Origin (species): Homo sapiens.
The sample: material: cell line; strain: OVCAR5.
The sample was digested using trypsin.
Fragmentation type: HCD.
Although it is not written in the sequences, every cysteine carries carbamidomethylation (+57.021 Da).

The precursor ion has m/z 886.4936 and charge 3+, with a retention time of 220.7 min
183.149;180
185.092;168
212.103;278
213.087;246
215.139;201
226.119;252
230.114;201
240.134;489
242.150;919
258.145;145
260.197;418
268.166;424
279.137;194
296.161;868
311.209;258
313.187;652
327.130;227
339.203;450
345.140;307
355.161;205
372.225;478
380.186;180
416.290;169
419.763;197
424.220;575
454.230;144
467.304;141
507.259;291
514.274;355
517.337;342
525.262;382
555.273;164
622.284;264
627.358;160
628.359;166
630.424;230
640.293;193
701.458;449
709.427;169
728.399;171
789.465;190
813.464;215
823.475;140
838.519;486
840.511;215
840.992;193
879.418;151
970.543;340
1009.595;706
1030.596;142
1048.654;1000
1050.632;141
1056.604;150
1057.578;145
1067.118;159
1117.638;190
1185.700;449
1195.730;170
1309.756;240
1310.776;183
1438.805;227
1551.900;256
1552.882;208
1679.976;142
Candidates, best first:
- (-17.03)-QALQTDPAAVKLENFPIHAITGVLK (99%)
Matched intensity: 72%
Cleavages seen: 17 of 24
Protein: Unconventional myosin-IXb (MYO9B, Q13459)
Stretches of unproven order: Q1-L3, P7-A9, P16-I17, G22-V23, L24-K25
Fragment matches:
183.149;180 (n/a)
185.092;168 (internal-DP-CO)
212.103;278 (internal-QT-H2O)
213.087;246 (internal-DP)
215.139;201 (internal-IT)
226.119;252 (n/a)
230.114;201 (internal-QT)
240.134;489 (internal-PAA)
242.150;919 (internal-LQ)
258.145;145 (internal-TGV)
260.197;418 (y2)
268.166;424 (a3)
279.137;194 (b3-NH3)
296.161;868 (b3)
311.209;258 (n/a)
313.187;652 (internal-ALQ)
327.130;227 (internal-QTD-H2O)
339.203;450 (internal-PAAV)
345.140;307 (internal-QTD)
355.161;205 (internal-DPAA)
372.225;478 (n/a)
380.186;180 (n/a)
416.290;169 (y4)
419.763;197 (y8++)
424.220;575 (b4)
454.230;144 (n/a)
467.304;141 (y9-H2O++)
507.259;291 (b5-H2O)
514.274;355 (n/a)
517.337;342 (y5)
525.262;382 (b5)
555.273;164 (n/a)
622.284;264 (b6-H2O)
627.358;160 (n/a)
628.359;166 (n/a)
630.424;230 (y6)
640.293;193 (b6)
701.458;449 (y7)
709.427;169 (n/a)
728.399;171 (n/a)
789.465;190 (n/a)
813.464;215 (n/a)
823.475;140 (n/a)
838.519;486 (y8)
840.511;215 (y15++)
840.992;193 (n/a)
879.418;151 (b9)
970.543;340 (n/a)
1009.595;706 (y19++)
1030.596;142 (n/a)
1048.654;1000 (y10)
1050.632;141 (n/a)
1056.604;150 (n/a)
1057.578;145 (n/a)
1067.118;159 (y20++)
1117.638;190 (y21++)
1185.700;449 (n/a)
1195.730;170 (y11)
1309.756;240 (y12)
1310.776;183 (n/a)
1438.805;227 (y13)
1551.900;256 (y14)
1552.882;208 (n/a)
1679.976;142 (y15)